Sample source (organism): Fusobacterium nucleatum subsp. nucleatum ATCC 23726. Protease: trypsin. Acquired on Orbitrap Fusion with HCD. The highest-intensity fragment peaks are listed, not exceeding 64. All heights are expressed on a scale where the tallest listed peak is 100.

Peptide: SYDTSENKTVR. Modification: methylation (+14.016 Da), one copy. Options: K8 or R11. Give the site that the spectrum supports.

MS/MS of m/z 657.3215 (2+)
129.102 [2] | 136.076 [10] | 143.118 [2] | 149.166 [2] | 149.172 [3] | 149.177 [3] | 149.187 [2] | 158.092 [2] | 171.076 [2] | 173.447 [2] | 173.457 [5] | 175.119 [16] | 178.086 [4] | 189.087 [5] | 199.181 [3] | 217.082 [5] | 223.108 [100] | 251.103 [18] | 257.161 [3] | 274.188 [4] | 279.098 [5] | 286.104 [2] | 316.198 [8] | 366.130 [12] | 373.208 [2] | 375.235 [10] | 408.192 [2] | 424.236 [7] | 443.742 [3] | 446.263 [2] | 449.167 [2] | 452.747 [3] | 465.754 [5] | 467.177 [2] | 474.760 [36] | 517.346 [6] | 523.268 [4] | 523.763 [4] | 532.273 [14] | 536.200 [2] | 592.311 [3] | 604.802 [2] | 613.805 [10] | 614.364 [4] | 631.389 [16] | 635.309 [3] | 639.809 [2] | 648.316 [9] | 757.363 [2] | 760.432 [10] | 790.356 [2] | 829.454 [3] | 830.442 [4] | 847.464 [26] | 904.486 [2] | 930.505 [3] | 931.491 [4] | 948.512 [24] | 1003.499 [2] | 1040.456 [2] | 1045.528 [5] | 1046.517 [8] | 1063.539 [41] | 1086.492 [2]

When tested against y1 at 175.119, y2 at 274.188 and y3 at 375.235, the placement at K8 holds and the placement at R11 does not. K8 carries the modification: SYDTSENK[+14.0157]TVR.

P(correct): 90%
Fragment annotation: 136.076 immonium Y, 158.092 y1-NH3, 171.076 internal TS-H2O, 175.119 y1, 189.087 internal TS, 217.082 internal DT, 223.108 a2, 251.103 b2, 257.161 y2-NH3, 274.188 y2, 279.098 internal YD, 316.198 y5^2, 366.130 b3, 375.235 y3, 424.236 y7^2, 449.167 b4-H2O, 465.754 y8-H2O^2, 467.177 b4, 474.760 y8^2, 517.346 y4, 523.268 y9-H2O^2, 523.763 y9-NH3^2, 532.273 y9^2, 536.200 b5-H2O, 604.802 y10-H2O^2, 613.805 y10^2, 614.364 y5-NH3, 631.389 y5, 648.316 parent-H2O^2, 760.432 y6, 829.454 y7-H2O, 830.442 y7-NH3, 847.464 y7, 930.505 y8-H2O, 931.491 y8-NH3, 948.512 y8, 1040.456 b9, 1045.528 y9-H2O, 1046.517 y9-NH3, 1063.539 y9